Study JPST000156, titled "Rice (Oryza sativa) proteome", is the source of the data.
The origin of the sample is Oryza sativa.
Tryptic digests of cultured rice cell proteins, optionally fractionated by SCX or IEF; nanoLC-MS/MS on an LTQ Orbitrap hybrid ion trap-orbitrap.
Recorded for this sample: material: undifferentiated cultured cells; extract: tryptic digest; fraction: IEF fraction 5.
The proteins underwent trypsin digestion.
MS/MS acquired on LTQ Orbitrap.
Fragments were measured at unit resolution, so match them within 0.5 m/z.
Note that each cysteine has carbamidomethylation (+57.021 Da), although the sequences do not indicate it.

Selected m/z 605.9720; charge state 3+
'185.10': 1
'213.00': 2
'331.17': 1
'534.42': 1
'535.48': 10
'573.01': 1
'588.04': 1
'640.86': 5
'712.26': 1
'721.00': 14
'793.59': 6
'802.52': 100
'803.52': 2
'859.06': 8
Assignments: 640.86 y11²⁺, 721.00 y12²⁺, 802.52 y13²⁺, 535.48 y13³⁺, 859.06 y14²⁺, 793.59 y13-H2O²⁺
Suggested sequence: VLYCGICHSDLHTIK 90%
Modified residues: only the fixed ones
Molecular formula: C79H126N22O23S2
Calculated mass: 1814.8808 Da
Precursor mass error: +7.4 ppm
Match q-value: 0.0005
Precursor neutral mass: 1814.894 Da
Stretches of unproven order: G5-K15